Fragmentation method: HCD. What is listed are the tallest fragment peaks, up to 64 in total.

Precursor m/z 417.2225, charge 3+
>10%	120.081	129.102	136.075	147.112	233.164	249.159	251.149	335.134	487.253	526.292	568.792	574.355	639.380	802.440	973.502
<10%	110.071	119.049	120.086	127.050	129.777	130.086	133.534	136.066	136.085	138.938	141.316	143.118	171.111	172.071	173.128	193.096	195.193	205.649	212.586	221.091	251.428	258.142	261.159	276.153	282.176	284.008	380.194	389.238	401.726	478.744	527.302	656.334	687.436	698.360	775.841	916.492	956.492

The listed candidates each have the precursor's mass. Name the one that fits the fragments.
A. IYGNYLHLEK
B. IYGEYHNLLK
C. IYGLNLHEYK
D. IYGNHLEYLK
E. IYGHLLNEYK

A, sequence IYGNYLHLEK.

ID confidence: 99%
What each peak is: 110.071 [imm(H)]; 129.102 [y1-18]; 130.086 [y1-17]; 136.075 [imm(Y)]; 147.112 [y1]; 172.071 [int GN]; 193.096 [int YG-28]; 221.091 [int YG]; 249.159 [a2]; 251.149 [int LH]; 258.142 [y2-18]; 276.153 [y2]; 335.134 [int YGN]; 380.194 [int HLE]; 389.238 [y3]; 401.726 [y6^2]; 478.744 [b8-18^2]; 487.253 [y8^2]; 526.292 [y4]; 568.792 [y9^2]; 639.380 [y5]; 802.440 [y6]; 916.492 [y7]; 956.492 [b8-18]; 973.502 [y8]